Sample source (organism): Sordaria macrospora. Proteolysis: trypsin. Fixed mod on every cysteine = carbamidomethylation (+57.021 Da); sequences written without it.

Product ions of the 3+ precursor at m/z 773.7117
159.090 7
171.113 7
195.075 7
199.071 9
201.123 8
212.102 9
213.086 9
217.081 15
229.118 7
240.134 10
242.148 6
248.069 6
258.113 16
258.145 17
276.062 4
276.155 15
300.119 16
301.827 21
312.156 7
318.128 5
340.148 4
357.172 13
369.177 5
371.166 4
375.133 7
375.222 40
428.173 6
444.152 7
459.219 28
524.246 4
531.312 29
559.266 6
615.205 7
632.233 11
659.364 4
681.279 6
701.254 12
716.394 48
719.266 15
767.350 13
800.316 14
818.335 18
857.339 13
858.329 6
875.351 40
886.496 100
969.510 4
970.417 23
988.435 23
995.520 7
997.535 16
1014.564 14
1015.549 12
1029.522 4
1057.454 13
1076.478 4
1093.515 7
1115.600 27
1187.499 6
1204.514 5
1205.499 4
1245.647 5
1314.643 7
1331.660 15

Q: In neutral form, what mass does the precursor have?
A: 2318.113 Da, i.e. (m/z − 1.00728) × 3.

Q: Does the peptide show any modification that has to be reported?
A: Yes. The peptide carries the following: deamidation on N4.

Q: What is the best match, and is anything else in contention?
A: QEVN(+0.98)CSVGLSETQLGGQGVVEK (95%)

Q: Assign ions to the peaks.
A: 276.155 (y2+) | 375.222 (y3+) | 531.312 (y5+) | 659.364 (y6+) | 716.394 (y7+) | 886.496 (y9+) | 1014.564 (y10+) | 1115.600 (y11+) | 1331.660 (y13+) | 357.172 (b3+) | 632.233 (b5+) | 719.266 (b6+) | 818.335 (b7+) | 875.351 (b8+) | 988.435 (b9+) | 1204.514 (b11+) | 258.145 (y2-H2O+) | 997.535 (y10-NH3+) | 1314.643 (y13-NH3+) | 340.148 (b3-NH3+) | 615.205 (b5-NH3+) | 701.254 (b6-H2O+) | 800.316 (b7-H2O+) | 857.339 (b8-H2O+) | 858.329 (b8-NH3+) | 970.417 (b9-H2O+) | 1057.454 (b10-H2O+) | 1187.499 (b11-NH3+) | 171.113 (internal GL) | 199.071 (internal SE-H2O) | 201.123 (internal LS) | 217.081 (internal SE) | 229.118 (internal EV) | 242.148 (internal QL) | 248.069 (internal CS) | 276.062 (internal N(+0.98)C) | 300.119 (internal SET-H2O) | 318.128 (internal SET) | 375.133 (internal VN(+0.98)C)

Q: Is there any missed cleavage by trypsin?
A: The peptide contains none.

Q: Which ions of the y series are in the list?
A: y2, y3, y5, y6, y7, y9, y10, y11 and y13.